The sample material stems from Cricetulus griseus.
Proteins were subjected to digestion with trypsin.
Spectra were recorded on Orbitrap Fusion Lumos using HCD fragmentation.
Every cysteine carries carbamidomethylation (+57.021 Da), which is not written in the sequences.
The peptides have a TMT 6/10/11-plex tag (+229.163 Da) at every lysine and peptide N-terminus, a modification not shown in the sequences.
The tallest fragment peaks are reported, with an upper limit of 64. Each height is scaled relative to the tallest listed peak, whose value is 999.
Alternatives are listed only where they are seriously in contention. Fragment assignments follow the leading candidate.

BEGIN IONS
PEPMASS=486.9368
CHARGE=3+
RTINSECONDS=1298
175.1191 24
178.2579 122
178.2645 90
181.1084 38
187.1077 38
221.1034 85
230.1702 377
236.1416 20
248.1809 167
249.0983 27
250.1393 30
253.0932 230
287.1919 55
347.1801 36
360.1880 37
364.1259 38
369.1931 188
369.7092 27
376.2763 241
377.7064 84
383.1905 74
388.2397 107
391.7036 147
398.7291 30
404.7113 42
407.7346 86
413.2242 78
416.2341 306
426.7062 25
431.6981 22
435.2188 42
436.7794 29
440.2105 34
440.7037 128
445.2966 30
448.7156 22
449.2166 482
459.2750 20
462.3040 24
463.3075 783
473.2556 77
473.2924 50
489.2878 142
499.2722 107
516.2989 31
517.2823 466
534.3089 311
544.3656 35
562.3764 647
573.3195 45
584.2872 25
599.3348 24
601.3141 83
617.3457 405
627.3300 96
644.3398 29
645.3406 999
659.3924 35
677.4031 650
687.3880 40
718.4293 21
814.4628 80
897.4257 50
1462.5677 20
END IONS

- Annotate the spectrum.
  internal VS at 187.1077, tag ion at 230.1702, internal HD at 253.0932, b1 at 287.1919, y1 at 376.2763, b5-17(2+) at 383.1905, a2 at 388.2397, b5(2+) at 391.7036, y5-18(2+) at 398.7291, y5(2+) at 407.7346, b2 at 416.2341, b6-18(2+) at 440.2105, b6-17(2+) at 440.7037, y2-18 at 445.2966, b6(2+) at 449.2166, y2 at 463.3075, a3 at 489.2878, b3-18 at 499.2722, b3 at 517.2823, y3-18 at 544.3656, y3 at 562.3764, a4 at 617.3457, b4-18 at 627.3300, b4 at 645.3406, y4-18 at 659.3924, y4 at 677.4031, y5 at 814.4628, b6 at 897.4257

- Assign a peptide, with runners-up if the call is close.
  GETQHDVSK
Estimated confidence: 99%